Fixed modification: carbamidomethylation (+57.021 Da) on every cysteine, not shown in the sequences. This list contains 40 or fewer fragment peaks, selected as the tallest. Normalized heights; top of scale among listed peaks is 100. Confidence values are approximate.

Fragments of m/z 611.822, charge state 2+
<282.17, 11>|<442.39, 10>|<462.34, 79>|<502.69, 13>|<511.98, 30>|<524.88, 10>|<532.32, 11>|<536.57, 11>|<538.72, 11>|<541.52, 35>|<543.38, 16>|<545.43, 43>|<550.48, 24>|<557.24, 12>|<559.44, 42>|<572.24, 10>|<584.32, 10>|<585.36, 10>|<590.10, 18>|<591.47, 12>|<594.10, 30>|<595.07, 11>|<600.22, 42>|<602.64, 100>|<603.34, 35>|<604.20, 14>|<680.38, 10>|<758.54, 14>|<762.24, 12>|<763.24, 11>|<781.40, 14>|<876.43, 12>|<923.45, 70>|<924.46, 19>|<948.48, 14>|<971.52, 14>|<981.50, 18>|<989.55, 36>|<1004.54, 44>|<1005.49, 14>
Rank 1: IKVTTSQDMLS, confident, 99%
PTMs: none | Calculated mass: 1221.6275 Da | Explained intensity: 30% | Protein match: Plasma protease C1 inhibitor (SERPING1, P05155) | Residues whose order the peaks leave open: I1-K2, V3-T4, S6-Q7, D8-M9
Fragment annotation:
ion	m/z
y(6)	680.38
y(7)	781.40
y(9)	981.50
b(4)	442.39
b(5)	543.38
b(7)	758.54
b(9)	1004.54
b(10)++	559.44
precursor-H2O++	602.64
b(9) M+1	1005.49

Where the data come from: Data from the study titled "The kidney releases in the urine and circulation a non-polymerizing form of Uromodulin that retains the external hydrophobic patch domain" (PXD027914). The sample was prepared from Homo sapiens. The sample: method: Orbitrap Fusion Lumos, trypsin digest, CID. enzyme=trypsin. The peptide ions were fragmented by CID. Fragment masses are of low resolution, good to about 0.5 m/z.